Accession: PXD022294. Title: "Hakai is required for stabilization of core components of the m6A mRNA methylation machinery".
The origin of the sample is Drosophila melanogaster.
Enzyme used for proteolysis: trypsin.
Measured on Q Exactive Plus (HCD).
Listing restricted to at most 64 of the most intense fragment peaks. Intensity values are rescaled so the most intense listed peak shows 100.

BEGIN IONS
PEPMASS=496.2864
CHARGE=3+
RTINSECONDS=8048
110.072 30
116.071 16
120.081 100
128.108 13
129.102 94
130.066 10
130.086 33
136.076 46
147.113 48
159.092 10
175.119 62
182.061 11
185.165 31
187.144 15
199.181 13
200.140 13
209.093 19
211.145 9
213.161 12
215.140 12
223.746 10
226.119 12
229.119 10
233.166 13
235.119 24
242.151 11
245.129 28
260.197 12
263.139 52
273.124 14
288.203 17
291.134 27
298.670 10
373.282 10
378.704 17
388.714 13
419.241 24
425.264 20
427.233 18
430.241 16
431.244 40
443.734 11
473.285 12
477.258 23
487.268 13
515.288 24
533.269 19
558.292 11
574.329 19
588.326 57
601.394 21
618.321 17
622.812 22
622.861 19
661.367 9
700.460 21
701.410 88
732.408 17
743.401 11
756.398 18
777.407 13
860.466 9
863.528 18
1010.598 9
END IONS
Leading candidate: NKPHFYVVELLK
ID confidence: 0.99
Modifications: none
Mass error: +2.0 ppm
Bond coverage: 9 of 11
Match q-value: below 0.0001
Taxon: Drosophila melanogaster
Observed mass: 1485.837 Da
Stretches of unproven order: N1-K2, V8-E9
Explained peaks: H immonium (110.07) | F immonium (120.08) | y1-H2O (129.10) | y1-NH3 (130.09) | Y immonium (136.08) | y1 (147.11) | y3++ (187.14) | b2-NH3 (226.12) | y2 (260.20) | y3 (373.28) | b7++ (443.73) | b4 (477.26) | y9++ (574.33) | y5 (601.39) | y10++ (622.86) | y6 (700.46) | y7 (863.53) | y8 (1010.60)